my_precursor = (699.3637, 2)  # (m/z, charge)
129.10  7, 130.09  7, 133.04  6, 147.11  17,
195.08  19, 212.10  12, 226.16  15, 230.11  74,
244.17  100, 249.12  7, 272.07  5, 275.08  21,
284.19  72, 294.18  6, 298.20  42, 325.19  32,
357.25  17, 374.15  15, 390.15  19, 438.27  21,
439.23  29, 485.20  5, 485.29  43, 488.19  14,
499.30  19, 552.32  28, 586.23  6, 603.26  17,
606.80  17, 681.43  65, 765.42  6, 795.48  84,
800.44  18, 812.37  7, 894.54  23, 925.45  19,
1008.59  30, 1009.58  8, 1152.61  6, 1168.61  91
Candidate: TQC(+57.02)NVNPVQIPK
Match confidence: 0.99
PTMs: carbamidomethylation on C3; Formula: C59H100N18O19S; Error: -0.3 ppm; Intensity explained: 66%; Source protein: Ferritin heavy chain (Fer1HCH, A0A7E5WTY7); Protein positions: 21-32; Organism: Trichoplusia ni; Observed mass: 1396.713 Da; Termini: one end was not made by the enzyme; Order taken from the database: T1-Q2, P7-Q9
Identified fragments: 129.10 [y1-H2O], 130.09 [y1-NH3], 133.04 [imm(C(cam))], 147.11 [y1], 212.10 [b2-H2O], 226.16 [y2-H2O], 230.11 [b2], 244.17 [y2], 275.08 [C(+57.02)N internal], 325.19 [PVQ internal], 357.25 [y3], 374.15 [C(+57.02)NV internal], 390.15 [b3], 438.27 [PVQI internal], 488.19 [C(+57.02)NVN internal], 586.23 [b5-NH3], 603.26 [b5], 681.43 [y6], 795.48 [y7], 894.54 [y8], 1008.59 [y9], 1168.61 [y10]

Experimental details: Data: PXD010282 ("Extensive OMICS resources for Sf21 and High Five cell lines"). Species in the dataset: Spodoptera frugiperda and Trichoplusia ni. Experimental condition: strain: High Five; material: cells; extract: tryptic peptides, high pH reversed-phase prefractionated; method: MaxQuant Andromeda peak list, HCD FTMS. Digestion was done with trypsin. Multiply charged fragments may be listed at their singly charged m/z, since the data were charge-deconvoluted.